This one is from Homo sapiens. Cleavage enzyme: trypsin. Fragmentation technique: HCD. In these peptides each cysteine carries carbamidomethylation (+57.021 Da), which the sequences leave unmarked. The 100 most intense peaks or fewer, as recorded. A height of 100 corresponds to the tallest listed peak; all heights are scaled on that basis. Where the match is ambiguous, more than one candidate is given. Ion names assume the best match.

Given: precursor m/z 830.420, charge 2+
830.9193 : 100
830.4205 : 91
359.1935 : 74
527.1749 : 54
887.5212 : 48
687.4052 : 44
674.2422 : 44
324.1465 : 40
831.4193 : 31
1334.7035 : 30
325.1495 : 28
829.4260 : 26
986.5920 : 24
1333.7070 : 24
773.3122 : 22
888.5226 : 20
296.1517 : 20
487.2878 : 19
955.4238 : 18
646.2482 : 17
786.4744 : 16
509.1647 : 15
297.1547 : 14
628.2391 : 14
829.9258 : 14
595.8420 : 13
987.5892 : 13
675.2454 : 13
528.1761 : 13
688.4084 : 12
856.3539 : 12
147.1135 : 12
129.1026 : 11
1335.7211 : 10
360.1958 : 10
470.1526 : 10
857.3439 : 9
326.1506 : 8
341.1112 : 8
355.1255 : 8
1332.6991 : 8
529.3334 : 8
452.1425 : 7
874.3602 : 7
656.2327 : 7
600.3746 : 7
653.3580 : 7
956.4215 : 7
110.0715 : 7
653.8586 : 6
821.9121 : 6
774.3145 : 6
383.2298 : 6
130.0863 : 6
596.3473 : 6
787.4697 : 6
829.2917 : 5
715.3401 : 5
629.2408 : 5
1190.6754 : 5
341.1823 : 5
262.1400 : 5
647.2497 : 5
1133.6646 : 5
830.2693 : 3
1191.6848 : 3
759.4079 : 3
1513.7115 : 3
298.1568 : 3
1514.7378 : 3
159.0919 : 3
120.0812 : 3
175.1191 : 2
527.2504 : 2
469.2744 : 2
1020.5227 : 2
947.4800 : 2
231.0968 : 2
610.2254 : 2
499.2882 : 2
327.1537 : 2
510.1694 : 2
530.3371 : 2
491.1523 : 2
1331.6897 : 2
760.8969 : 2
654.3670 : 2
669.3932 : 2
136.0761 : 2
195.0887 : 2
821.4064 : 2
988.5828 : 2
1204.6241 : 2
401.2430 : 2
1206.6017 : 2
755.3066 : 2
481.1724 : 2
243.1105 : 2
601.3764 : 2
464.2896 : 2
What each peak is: 120.08 is Imm-F | 129.10 is y1-H2O | 130.09 is y1-NH3 | 147.11 is y1 | 262.14 is y2 | 341.18 is y3-H2O | 355.13 is b4 | 359.19 is y3 | 360.20 is y3 M+1 | 401.24 is internal TVSL | 452.14 is b5-H2O | 469.27 is y4-H2O | 470.15 is b5 | 487.29 is y4 | 509.16 is b6-H2O | 510.17 is b6-H2O M+1 | 527.17 is b6 | 528.18 is b6 M+1 | 595.84 is y11^2+ | 596.35 is y11^2+ M+1 | 600.37 is y5 | 601.38 is y5 M+1 | 646.25 is a7 | 647.25 is a7 M+1 | 653.36 is y12^2+ | 653.86 is y12^2+ M+1 | 656.23 is b7-H2O | 669.39 is y6-H2O | 674.24 is b7 | 675.25 is b7 M+1 | 687.41 is y6 | 688.41 is y6 M+1 | 755.31 is b8-H2O | 773.31 is b8 | 774.31 is b8 M+1 | 786.47 is y7 | 821.41 is precursor-H2O^2+ | 830.42 is precursor^2+ | 830.92 is precursor^2+ M+1 | 831.42 is precursor^2+ M+2 | 856.35 is b9-H2O | 874.36 is b9 | 887.52 is y8 | 888.52 is y8 M+1 | 955.42 is b10-H2O | 956.42 is b10-H2O M+1 | 986.59 is y9 | 987.59 is y9 M+1 | 1133.66 is y10 | 1190.68 is y11 | 1191.68 is y11 M+1 | 1513.71 is b15
ID: (-17.03)-QGADDGFVTVSLKPDK 99%
Chemical formula: C73H114N18O26
Calculated monoisotopic mass: 1658.8152 Da
Cleavages seen: 12 of 15
Species: Homo sapiens